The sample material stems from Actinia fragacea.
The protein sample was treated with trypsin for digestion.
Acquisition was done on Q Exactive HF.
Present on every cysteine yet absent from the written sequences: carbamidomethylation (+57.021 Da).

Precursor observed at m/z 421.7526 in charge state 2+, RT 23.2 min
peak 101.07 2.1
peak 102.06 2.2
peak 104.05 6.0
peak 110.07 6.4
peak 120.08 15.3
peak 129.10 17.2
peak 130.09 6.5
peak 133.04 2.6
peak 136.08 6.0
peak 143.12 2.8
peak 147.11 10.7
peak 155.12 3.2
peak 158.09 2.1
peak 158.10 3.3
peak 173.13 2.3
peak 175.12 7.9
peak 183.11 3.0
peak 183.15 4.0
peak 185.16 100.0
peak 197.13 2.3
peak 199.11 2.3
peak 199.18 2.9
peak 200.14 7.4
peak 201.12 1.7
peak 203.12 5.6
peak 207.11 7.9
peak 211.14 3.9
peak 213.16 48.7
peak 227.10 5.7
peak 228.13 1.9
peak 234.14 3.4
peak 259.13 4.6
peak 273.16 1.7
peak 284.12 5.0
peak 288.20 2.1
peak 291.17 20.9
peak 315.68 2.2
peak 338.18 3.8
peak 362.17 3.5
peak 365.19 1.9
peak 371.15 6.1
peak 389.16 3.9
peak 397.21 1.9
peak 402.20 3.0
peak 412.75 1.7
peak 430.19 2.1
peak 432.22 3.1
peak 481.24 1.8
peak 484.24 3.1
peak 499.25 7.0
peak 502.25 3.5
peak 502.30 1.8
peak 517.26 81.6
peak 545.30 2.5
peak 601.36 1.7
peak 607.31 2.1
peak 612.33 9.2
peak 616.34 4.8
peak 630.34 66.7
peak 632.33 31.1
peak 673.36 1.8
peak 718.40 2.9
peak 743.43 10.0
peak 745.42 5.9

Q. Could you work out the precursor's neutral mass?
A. M = (m/z − 1.00728) × 2 = 841.491 Da.

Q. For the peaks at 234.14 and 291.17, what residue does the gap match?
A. Gap 57.03: glycine (G), residue mass 57.02.

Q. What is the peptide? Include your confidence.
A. VILPEGSK 99%

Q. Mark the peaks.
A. immonium E (102.06), y1-H2O (129.10), y1-NH3 (130.09), y1 (147.11), LP-CO internal (183.15), a2 (185.16), PE-CO internal (199.11), LP internal (211.14), b2 (213.16), PE internal (227.10), y2 (234.14), y5++ (259.13), y3-H2O (273.16), PEG internal (284.12), y3 (291.17), y6++ (315.68), PEGS internal (371.15), LPEG internal (397.21), y4-H2O (402.20), y5-H2O (499.25), y5 (517.26), y6-H2O (612.33), y6 (630.34), y7 (743.43)